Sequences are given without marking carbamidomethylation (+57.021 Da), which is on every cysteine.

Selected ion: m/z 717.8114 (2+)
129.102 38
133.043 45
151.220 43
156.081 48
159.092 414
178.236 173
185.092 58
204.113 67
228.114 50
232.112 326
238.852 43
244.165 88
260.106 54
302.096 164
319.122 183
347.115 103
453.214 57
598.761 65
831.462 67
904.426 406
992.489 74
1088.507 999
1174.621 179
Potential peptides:
1. WCPSPDCSNAIK: tentative
Observed mass: 1433.608 Da
Peak assignments: 1088.51 (y_10); 159.09 (immonium W); 904.43 (y_8); 319.12 (a_2); 347.12 (b_2); 185.09 (int(PS)); 133.04 (immonium C(cam)); 129.10 (y_1-18)

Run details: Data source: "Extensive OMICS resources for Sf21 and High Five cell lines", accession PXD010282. Species in the dataset: Spodoptera frugiperda and Trichoplusia ni. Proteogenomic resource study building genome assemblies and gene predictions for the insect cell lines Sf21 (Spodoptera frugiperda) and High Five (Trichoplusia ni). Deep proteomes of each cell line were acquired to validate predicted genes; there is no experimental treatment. Conditions of this sample: strain: High Five; material: cells; extract: tryptic peptides, high pH reversed-phase prefractionated; method: MaxQuant Andromeda peak list, HCD FTMS. Digested with trypsin. Peaks come from MaxQuant's processed lists, in which most multiply charged fragments are given as 1+.